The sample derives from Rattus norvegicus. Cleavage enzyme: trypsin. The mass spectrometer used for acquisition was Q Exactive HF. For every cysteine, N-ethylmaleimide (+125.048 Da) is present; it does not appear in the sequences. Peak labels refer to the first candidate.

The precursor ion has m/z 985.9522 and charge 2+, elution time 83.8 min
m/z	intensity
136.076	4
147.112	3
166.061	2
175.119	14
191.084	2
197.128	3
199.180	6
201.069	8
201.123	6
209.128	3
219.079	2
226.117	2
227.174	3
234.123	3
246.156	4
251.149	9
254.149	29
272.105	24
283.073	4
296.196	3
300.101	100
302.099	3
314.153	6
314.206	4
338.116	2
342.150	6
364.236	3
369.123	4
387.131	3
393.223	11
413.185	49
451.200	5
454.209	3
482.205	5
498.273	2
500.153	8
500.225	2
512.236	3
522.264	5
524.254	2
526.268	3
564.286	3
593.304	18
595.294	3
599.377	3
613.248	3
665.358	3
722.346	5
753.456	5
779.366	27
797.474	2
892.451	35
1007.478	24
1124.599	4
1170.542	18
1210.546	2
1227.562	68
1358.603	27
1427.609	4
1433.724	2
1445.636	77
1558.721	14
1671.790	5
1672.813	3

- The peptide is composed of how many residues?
  A total of 17 residues.

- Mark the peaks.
  136.08 imm Y
175.12 y_1+
191.08 int. SM-CO
199.18 int. LI-CO
201.07 int. SM-H2O
201.12 int. IS
219.08 int. SM
227.17 int. LI
246.16 y_2+
272.11 a_2+
296.20 int. LIS-H2O
300.10 b_2+
314.15 int. CL-CO
314.21 int. LIS
342.15 int. CL
393.22 y_3+
413.19 b_3+
498.27 a_4+
522.26 y_4+
526.27 b_4+
593.30 y_5+
595.29 b_5-H2O+
722.35 y_6+
779.37 y_7+
892.45 y_8+
1007.48 y_9+
1170.54 y_10+
1210.55 y_11-NH3+
1227.56 y_11+
1358.60 y_12+
1445.64 y_13+
1558.72 y_14+
1671.79 y_15+

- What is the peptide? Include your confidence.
  ACLISMGYDLGEAEFAR
Reliability: firm
Alternatives: nothing close